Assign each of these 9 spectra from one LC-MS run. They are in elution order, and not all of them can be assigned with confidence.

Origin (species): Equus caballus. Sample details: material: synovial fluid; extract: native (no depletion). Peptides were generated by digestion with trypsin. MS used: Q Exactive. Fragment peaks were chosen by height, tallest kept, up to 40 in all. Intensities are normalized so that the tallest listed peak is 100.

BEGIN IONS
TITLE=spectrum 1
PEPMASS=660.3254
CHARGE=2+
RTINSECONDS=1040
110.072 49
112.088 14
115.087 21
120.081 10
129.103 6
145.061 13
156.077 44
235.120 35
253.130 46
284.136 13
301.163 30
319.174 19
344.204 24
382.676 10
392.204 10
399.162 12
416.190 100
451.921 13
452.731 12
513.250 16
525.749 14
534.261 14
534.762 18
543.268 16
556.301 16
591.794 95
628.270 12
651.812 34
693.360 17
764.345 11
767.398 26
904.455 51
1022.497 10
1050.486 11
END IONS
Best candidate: SGRDPNHFRPH - confident
Molecular formula: C56H82N22O16
Share of listed intensity explained: 69%
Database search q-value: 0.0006
Residues whose order the peaks leave open: S1-G2, P5-N6, F8-R9
Peaks accounted for:
y1: 156.08
y2: 253.13
y4: 556.30
y5: 693.36
y7: 904.46
y7++: 452.73
b2: 145.06
b3: 301.16
b4: 416.19
b7: 764.35
b7++: 382.68
b9++: 534.26
y2-H2O: 235.12
y3-NH3: 392.20
b3-NH3: 284.14
b4-NH3: 399.16
b9-NH3: 1050.49
b9-NH3++: 525.75
precursor-NH3++: 651.81
imm. H: 110.07
imm. R-NH3: 112.09
imm. F: 120.08
b9++ isotope: 534.76

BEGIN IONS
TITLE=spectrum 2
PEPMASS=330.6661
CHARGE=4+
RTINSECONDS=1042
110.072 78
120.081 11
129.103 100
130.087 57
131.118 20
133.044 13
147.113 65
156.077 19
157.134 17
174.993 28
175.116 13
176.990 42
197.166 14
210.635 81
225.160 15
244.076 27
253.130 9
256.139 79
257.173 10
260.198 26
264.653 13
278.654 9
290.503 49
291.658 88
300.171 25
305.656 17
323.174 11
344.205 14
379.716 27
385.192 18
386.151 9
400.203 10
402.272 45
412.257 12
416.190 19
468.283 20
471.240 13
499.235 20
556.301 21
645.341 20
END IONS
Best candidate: SGRDPNHFRPH - leaning
Peaks accounted for:
y1: 156.08
y2: 253.13
y4: 556.30
y4++: 278.65
b4: 416.19
imm. H: 110.07
imm. F: 120.08

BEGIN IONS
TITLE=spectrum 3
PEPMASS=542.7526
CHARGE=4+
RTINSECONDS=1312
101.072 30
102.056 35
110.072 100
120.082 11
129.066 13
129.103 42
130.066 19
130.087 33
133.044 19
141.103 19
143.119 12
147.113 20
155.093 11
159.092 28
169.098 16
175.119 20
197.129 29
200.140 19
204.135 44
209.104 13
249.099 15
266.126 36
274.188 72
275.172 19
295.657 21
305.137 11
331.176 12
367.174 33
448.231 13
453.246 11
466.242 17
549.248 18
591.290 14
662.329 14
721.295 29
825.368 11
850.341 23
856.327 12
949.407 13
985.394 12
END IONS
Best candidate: HQTVE[Carbamidomethyl]QNTDGRNPDDWAK - doubtful; else HQTVEQNTD[Carbamidomethyl]GRNPDDWAK - doubtful; else HQTVEQNTDGRNPD[Carbamidomethyl]DWAK - doubtful
Peaks accounted for under the best match:
y1: 147.11
b2: 266.13
b3: 367.17
b4: 466.24
b14++: 825.37
y1-H2O: 129.10
y1-NH3: 130.09
y2-H2O: 200.14
b2-NH3: 249.10
b4-H2O: 448.23
imm. Q: 101.07
imm. H: 110.07
imm. W: 159.09

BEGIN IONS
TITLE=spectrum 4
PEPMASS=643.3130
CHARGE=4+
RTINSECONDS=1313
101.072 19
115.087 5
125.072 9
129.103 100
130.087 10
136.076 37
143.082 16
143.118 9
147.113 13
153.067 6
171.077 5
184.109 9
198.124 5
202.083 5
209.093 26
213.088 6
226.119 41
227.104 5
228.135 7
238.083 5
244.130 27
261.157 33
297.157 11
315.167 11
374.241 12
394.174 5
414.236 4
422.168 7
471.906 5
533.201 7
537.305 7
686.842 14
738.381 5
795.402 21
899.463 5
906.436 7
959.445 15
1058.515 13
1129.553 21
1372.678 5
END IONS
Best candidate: unassigned

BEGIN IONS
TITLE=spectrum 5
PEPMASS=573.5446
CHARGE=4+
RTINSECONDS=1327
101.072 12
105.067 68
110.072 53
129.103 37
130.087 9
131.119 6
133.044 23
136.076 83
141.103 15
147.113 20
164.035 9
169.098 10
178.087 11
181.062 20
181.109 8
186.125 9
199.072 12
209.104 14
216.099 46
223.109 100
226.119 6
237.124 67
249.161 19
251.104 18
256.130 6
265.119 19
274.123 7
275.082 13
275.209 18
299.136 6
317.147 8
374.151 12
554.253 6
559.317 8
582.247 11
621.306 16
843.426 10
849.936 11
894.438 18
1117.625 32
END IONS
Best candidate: SQTYIC[Carbamidomethyl]NVAHPASSTK[Carbamidomethyl]VDKK - doubtful; else SQTYIC[Carbamidomethyl]NVAHPASSTKVD[Carbamidomethyl]KK - doubtful
Peaks accounted for under the best match:
y1: 147.11
y2: 275.21
y10: 1117.63
y10++: 559.32
y15++: 849.94
b2: 216.10
b3: 317.15
y1-H2O: 129.10
y1-NH3: 130.09
b2-NH3: 199.07
b3-H2O: 299.14
internal-PAS: 256.13
internal-C[Carbamidomethyl]NV: 374.15
imm. Q: 101.07
imm. H: 110.07
imm. C(cam): 133.04
imm. Y: 136.08

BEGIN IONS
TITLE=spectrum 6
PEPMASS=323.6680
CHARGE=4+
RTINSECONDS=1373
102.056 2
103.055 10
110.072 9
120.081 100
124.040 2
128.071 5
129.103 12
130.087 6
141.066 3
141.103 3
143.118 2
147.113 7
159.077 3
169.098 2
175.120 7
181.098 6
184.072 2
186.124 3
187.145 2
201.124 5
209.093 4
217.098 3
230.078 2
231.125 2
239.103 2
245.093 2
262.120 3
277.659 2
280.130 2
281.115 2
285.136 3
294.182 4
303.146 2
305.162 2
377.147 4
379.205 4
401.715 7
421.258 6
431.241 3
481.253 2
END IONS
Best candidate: FNDLGEK[Carbamidomethyl]HFK - tentative; else FNDLGE[Carbamidomethyl]KHFK - doubtful
Peaks accounted for under the best match:
y1: 147.11
y2: 294.18
y3: 431.24
y6++: 401.72
b2: 262.12
b3: 377.15
y1-H2O: 129.10
y1-NH3: 130.09
b2-NH3: 245.09
internal-ND: 230.08
internal-HF: 285.14
imm. E: 102.06
imm. H: 110.07
imm. F: 120.08

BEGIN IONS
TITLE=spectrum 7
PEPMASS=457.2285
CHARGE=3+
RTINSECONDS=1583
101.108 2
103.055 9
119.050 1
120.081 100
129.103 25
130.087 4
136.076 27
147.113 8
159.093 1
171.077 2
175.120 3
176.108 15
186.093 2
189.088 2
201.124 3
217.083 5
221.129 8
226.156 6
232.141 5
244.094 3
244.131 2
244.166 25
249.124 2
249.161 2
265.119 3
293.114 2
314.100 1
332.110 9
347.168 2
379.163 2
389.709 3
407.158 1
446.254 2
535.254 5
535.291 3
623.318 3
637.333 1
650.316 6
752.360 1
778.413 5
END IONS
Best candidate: YEGEIKSFPD[Carbamidomethyl]K - tentative; else YEGEIKSFD[Carbamidomethyl]PK - doubtful; else YEGEIK[Carbamidomethyl]SFPDK - doubtful
Peaks accounted for under the best match:
y1: 147.11
y5: 650.32
y6: 778.41
y6++: 389.71
y7++: 446.25
b2: 293.11
y1-H2O: 129.10
y1-NH3: 130.09
a2: 265.12
imm. K: 101.11
imm. F: 120.08
imm. Y: 136.08

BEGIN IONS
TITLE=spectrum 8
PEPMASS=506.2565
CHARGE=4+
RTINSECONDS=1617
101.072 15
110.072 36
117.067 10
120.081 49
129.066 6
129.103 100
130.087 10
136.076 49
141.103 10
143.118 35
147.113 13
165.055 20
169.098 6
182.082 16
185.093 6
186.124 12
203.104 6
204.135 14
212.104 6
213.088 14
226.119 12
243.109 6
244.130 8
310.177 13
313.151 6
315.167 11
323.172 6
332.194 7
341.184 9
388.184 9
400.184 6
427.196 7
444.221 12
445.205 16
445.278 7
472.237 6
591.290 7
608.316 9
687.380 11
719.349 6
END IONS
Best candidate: [Carbamidomethyl]-SGKDPNHFRPHGLPDKY - doubtful
Peaks accounted for:
y1: 182.08
y2: 310.18
b4: 445.21
b11+++: 444.22
b3-NH3: 313.15
b4-H2O: 427.20
b7-H2O++: 388.18
a1: 117.07
internal-KDP: 341.18
imm. H: 110.07
imm. F: 120.08
imm. Y: 136.08

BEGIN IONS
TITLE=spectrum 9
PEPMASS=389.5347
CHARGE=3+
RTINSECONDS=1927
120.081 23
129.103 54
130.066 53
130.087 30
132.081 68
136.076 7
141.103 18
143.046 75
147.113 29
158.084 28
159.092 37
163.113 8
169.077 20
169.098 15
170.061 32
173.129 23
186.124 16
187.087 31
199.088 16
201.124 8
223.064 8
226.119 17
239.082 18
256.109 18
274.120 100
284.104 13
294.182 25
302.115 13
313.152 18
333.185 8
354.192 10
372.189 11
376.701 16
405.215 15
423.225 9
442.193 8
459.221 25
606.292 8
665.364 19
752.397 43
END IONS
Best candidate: DWLSGK[Carbamidomethyl]EFK - leaning
Peaks accounted for:
y1: 147.11
y2: 294.18
y3: 423.23
y5: 665.36
y5++: 333.19
y6: 752.40
y6++: 376.70
b2: 302.12
y1-H2O: 129.10
y1-NH3: 130.09
y3-H2O: 405.22
b2-H2O: 284.10
a2: 274.12
internal-GK[Carbamidomethyl]E: 372.19
internal-SGK[Carbamidomethyl]E: 459.22
imm. F: 120.08
imm. W: 159.09